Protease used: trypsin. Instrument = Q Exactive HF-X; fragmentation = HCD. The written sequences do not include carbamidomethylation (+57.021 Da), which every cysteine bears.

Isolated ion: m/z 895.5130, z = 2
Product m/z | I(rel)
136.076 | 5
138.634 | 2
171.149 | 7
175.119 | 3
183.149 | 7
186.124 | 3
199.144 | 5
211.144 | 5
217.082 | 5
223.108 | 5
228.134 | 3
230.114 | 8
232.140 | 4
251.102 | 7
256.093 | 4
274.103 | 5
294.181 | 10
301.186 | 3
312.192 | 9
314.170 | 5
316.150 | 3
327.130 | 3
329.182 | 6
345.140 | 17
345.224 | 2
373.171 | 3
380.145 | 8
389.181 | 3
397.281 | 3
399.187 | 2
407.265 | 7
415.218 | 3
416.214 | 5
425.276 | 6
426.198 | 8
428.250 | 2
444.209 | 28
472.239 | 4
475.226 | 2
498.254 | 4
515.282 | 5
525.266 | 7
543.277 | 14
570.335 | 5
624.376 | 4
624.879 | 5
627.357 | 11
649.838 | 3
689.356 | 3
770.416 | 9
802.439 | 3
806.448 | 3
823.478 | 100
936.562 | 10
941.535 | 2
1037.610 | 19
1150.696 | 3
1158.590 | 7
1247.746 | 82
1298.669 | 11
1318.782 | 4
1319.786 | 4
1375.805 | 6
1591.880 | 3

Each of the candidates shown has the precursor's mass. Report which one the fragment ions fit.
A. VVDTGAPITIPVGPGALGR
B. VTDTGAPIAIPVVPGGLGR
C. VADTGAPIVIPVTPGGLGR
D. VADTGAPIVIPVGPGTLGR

A fits best.

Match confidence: 99%
Marked peaks:
171.149  a_2
175.119  y_1
183.149  int PI-CO
199.144  b_2
211.144  int PI
217.082  int DT
230.114  int TGA
232.140  y_2
256.093  int DTG-H2O
274.103  int DTG
294.181  int PIT-H2O
312.192  int PIT
314.170  b_3
316.150  int VDT
345.140  int DTGA
345.224  y_3
373.171  int VDTG
415.218  b_4
425.276  int PITI
472.239  b_5
515.282  a_6
525.266  b_6-H2O
543.277  b_6
570.335  y_6
624.376  y_13++
624.879  y_13++ iso1
627.357  y_7
806.448  y_9-NH3
823.478  y_9
936.562  y_10
1037.610  y_11
1150.696  y_12
1247.746  y_13
1318.782  y_14
1319.786  y_14 iso1
1375.805  y_15
1591.880  y_17